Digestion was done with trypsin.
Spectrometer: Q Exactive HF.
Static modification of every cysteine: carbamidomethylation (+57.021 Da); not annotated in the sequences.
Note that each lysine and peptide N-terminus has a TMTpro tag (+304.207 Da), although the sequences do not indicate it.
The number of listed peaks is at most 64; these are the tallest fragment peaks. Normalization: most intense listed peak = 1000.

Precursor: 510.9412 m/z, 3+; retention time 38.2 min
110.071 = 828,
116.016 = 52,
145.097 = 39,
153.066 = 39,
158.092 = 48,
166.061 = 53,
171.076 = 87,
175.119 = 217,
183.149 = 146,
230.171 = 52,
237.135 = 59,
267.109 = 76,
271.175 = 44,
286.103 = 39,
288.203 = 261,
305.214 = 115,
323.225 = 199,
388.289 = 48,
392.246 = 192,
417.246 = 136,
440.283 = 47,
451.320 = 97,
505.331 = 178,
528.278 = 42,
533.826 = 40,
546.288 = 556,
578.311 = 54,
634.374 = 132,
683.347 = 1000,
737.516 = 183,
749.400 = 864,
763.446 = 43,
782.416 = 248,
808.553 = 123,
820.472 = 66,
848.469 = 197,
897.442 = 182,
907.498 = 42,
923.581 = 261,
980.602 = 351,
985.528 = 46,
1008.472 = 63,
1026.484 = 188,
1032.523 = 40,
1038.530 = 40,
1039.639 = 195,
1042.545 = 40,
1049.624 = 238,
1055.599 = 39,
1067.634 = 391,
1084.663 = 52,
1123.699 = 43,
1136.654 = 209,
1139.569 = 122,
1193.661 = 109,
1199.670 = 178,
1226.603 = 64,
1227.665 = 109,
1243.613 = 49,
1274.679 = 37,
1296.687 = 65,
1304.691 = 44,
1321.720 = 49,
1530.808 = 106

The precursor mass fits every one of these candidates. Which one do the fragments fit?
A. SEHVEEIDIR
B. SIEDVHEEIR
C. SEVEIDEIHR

Answer: B (SIEDVHEEIR).

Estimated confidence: confident
Interpreted peaks: 175.119 y1 | 288.203 y2 | 417.246 y3 | 546.288 y4 | 683.347 y5 | 782.416 y6 | 897.442 y7 | 1026.484 y8 | 1139.569 y9 | 392.246 b1 | 505.331 b2 | 634.374 b3 | 749.400 b4 | 848.469 b5 | 985.528 b6 | 1243.613 b8 | 158.092 y1-17 | 271.175 y2-17 | 528.278 y4-18 | 1008.472 y8-18 | 820.472 a5 | 1530.808 precursor | 237.135 int. VH | 267.109 int. HE | 110.071 immonium H | 305.214 cleaved tag